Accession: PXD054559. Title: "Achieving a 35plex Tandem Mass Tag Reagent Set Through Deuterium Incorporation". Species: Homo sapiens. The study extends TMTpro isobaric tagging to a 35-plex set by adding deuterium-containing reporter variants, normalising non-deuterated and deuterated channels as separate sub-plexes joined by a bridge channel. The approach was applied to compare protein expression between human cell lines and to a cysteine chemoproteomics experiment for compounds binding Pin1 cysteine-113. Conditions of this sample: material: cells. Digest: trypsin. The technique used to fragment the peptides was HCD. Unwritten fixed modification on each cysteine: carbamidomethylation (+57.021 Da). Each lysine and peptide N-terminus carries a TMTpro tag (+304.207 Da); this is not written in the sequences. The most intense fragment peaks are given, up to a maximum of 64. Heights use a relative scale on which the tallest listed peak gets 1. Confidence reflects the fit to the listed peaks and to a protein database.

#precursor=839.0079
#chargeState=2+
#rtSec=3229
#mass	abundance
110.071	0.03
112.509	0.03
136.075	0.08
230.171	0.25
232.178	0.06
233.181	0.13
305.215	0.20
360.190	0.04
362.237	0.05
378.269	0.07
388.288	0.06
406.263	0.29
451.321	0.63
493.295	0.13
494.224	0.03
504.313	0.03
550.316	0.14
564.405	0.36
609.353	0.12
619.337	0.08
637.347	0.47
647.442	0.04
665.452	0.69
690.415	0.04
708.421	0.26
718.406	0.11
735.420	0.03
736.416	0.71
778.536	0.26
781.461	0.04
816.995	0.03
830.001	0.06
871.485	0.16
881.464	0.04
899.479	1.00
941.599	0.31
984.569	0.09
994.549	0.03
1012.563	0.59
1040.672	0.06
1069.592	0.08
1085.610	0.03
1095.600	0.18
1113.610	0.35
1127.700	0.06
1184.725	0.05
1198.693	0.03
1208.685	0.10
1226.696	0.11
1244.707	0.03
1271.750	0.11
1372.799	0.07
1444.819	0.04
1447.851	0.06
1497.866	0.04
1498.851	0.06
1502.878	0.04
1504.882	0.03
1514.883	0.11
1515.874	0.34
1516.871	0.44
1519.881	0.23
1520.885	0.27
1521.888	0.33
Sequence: TSGSVYITLK
Confidence: 0.99
Elemental formula: C64[13C]14H131N13[15N]4O22
Mass error: +0.4 ppm
Bond coverage: 9 of 9
Source protein: Signal recognition particle 14 kDa protein (SRP14, P37108)
Residues: 22-31
Taxon: Homo sapiens
Measured neutral mass: 1676.001 Da
Residues whose order the peaks leave open: none
Fragment matches: 451.321 (y1), 564.405 (y2), 665.452 (y3), 778.536 (y4), 941.599 (y5), 1040.672 (y6), 1127.700 (y7), 1184.725 (y8), 1271.750 (y9), 406.263 (b1), 493.295 (b2), 550.316 (b3), 637.347 (b4), 736.416 (b5), 899.479 (b6), 1012.563 (b7), 1113.610 (b8), 1226.696 (b9), 647.442 (y3-H2O), 619.337 (b4-H2O), 718.406 (b5-H2O), 881.464 (b6-H2O), 994.549 (b7-H2O), 1095.600 (b8-H2O), 1208.685 (b9-H2O), 378.269 (a1), 609.353 (a4), 708.421 (a5), 871.485 (a6), 984.569 (a7), 1085.610 (a8), 1198.693 (a9), 830.001 (parent-H2O++), 136.075 (Y immonium), 305.215 (tag ion)